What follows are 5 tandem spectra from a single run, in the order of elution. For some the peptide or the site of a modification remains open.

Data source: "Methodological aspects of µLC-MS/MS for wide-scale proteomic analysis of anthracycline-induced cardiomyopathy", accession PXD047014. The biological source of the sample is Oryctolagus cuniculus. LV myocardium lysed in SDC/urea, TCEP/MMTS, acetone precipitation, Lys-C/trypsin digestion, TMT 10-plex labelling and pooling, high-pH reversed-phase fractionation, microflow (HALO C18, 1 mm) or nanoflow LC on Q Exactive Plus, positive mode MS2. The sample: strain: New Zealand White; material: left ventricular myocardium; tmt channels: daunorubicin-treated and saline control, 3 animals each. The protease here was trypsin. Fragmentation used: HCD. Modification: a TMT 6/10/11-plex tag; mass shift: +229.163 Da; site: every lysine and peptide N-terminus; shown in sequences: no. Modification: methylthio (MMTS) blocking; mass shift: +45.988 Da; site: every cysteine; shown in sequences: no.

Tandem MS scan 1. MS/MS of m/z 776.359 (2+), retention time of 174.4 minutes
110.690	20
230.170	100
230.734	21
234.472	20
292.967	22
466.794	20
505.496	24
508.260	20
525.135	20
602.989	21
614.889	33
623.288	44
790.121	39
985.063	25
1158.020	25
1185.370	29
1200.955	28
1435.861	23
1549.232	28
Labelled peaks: 508.260: b(2) | 623.288: b(3) | 230.170: whole tag
Possible sequences:
1) YDDMAACMK: 30%

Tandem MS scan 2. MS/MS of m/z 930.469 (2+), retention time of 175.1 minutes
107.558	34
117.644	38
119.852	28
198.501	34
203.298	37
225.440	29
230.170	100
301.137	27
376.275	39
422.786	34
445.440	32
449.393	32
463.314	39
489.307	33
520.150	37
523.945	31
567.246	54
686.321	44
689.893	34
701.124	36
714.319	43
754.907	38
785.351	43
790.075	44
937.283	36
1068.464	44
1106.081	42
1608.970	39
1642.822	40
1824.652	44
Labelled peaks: 376.275: y(1) | 567.246: b(3) | 714.319: b(4) | 785.351: b(5) | 1068.464: b(8) | 686.321: a(4) | 230.170: whole tag
Possible sequences:
1) SCTFAPADVTSEK: 90%
Chemical formula: C74[13C]8H132N16[15N]2O26S2; Intensity explained: 31%; From protein: 3-hydroxyacyl-CoA dehydrogenase type-2 (HSD17B10, G1TES6)

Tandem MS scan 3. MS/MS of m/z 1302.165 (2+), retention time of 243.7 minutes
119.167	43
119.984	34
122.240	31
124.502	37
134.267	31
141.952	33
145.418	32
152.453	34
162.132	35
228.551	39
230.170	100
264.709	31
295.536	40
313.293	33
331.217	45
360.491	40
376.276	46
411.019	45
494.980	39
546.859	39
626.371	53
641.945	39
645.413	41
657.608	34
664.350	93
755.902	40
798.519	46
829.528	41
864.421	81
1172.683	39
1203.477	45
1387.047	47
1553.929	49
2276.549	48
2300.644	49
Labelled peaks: 376.276: y(1) | 626.371: y(3) | 331.217: b(1) | 664.350: b(4) | 864.421: b(6) | 230.170: whole tag
Possible sequences:
1) TAFDEAIAELDTLNEDSYK: 75%

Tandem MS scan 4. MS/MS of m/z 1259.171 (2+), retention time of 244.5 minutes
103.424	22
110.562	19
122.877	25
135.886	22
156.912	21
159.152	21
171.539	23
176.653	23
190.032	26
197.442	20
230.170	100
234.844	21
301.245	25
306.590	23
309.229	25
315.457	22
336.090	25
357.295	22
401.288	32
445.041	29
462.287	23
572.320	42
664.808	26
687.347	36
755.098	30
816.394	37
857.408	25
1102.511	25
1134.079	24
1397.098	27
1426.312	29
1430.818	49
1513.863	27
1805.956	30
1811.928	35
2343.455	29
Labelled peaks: 401.288: y(3) | 1430.818: y(14) | 572.320: b(3) | 687.347: b(4) | 816.394: b(5) | 301.245: a(1) | 230.170: whole tag
Possible sequences:
1) VQDDEVGDGTTSVTVLAAELLR: 60%

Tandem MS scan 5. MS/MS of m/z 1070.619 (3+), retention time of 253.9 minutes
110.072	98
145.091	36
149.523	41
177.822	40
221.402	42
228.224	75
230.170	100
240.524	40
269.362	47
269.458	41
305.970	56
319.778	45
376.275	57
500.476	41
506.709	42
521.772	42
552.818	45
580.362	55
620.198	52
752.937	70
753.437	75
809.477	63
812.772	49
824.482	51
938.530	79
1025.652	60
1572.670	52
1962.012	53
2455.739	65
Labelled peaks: 376.275: y(1) | 580.362: y(3) | 824.482: y(5) | 938.530: y(6) | 1025.652: b(8) | 752.937: b(13)(2+) | 809.477: b(14)(2+) | 110.072: immonium H | 230.170: whole tag | 753.437: b(13)(2+)+i
Possible sequences:
1) LVATALNLHGGIDILVSNAAVNPFFGK: 90%
Chemical formula: C143[13C]8H243N35[15N]2O39; Intensity explained: 44%